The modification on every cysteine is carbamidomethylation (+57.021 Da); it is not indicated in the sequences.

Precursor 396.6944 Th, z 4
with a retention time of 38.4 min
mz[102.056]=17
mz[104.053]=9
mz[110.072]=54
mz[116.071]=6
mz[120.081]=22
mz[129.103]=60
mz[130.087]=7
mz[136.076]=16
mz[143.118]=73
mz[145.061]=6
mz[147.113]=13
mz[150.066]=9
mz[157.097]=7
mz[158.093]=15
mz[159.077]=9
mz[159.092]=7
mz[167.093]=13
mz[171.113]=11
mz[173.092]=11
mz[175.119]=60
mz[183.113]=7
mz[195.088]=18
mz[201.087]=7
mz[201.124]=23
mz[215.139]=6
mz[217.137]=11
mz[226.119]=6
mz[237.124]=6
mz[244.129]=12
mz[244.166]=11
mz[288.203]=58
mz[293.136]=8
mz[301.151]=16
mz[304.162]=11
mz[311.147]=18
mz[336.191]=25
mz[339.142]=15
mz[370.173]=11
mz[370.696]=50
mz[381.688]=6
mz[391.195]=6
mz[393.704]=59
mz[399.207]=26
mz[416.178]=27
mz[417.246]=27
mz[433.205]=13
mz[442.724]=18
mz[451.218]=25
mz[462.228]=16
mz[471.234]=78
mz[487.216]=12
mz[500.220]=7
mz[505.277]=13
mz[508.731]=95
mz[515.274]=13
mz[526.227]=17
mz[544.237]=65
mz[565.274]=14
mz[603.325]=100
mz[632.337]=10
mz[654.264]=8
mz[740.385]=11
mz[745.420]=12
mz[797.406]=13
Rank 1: KDGDAGVGSGHWELR
Conf.: 0.99
Matched intensity: 57%
Backbone bonds with an ion: 13 of 14
Protein's organism: Homo sapiens
Precursor neutral mass: 1582.748 Da
What each peak is: 102.056 -> imm(E) | 110.072 -> imm(H) | 129.103 -> int GV-CO | 145.061 -> int GS | 157.097 -> int GV | 158.093 -> y1-NH3 | 159.092 -> imm(W) | 167.093 -> int GH-CO | 175.119 -> y1 | 195.088 -> int GH | 226.119 -> b2-H2O | 244.129 -> b2 | 288.203 -> y2 | 301.151 -> b3 | 339.142 -> int GSGH | 370.696 -> y5(2+) | 399.207 -> y6(2+) | 416.178 -> b4 | 417.246 -> y3 | 442.724 -> y7(2+) | 462.228 -> y8-H2O(2+) | 471.234 -> y8(2+) | 487.216 -> b5 | 526.227 -> b6-H2O | 544.237 -> b6 | 603.325 -> y4 | 740.385 -> y5 | 797.406 -> y6

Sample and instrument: This sample is of Homo sapiens origin. The sample: material: bladder tissue; method: LC-MS/MS, Q Exactive HF. The method of fragmentation was HCD.